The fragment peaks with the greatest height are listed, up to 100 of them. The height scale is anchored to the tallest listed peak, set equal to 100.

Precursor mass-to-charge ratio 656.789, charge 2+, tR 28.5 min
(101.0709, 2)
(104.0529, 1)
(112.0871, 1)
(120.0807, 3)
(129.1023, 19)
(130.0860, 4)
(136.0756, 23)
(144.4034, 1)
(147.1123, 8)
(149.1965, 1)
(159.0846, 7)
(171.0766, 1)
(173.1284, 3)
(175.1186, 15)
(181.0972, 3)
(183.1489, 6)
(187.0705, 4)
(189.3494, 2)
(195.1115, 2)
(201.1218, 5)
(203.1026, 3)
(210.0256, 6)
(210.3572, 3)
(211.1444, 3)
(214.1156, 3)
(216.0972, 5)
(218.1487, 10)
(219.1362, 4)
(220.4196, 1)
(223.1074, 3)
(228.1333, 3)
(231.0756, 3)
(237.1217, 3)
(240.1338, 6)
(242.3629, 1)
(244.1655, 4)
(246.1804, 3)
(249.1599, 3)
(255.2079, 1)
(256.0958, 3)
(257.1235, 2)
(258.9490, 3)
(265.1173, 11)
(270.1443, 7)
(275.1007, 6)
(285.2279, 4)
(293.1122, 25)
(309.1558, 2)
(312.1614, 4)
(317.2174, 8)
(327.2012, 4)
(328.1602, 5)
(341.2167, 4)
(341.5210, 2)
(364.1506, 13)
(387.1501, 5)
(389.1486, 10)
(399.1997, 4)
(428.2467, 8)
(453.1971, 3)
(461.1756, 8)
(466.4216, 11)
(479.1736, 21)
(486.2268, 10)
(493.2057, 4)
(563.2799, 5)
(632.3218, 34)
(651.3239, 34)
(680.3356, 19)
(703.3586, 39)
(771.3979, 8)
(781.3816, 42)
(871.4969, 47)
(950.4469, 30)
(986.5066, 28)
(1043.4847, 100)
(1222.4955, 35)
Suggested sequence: [Formyl]-TYADMAGEEVAK
Assignment confidence: fairly confident
Modified residues: formylation on the N-terminus | Theoretical neutral mass: 1311.5653 Da | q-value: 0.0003 | Protein match: CR057 protein (CHLRE_03g172300v5, Q84X74) | Position in protein: 144-155 | Species: Chlamydomonas reinhardtii | Neutral mass: 1311.563 Da | Order taken from the database: T1-Y2, G7-E9
Fragment annotation: M immonium (104.0529); y1-H2O (129.1023); y1-NH3 (130.0860); Y immonium (136.0756); y1 (147.1123); y2-NH3 (201.1218); y2 (218.1487); a2 (265.1173); b2-H2O (275.1007); b2 (293.1122); y3 (317.2174); b3 (364.1506); internal AGEE (387.1501); internal ADMA (389.1486); y4-H2O (428.2467); b4 (479.1736); y6 (632.3218); y7 (703.3586)

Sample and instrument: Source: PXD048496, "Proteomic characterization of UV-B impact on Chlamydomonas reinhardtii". Sample species: Chlamydomonas reinhardtii. The sample: material: cells, membrane-enriched pellet; treatment: UV-B; time: 16 h; medium: High Salt Medium. Digestion: trypsin. The spectra were recorded on Q Exactive HF.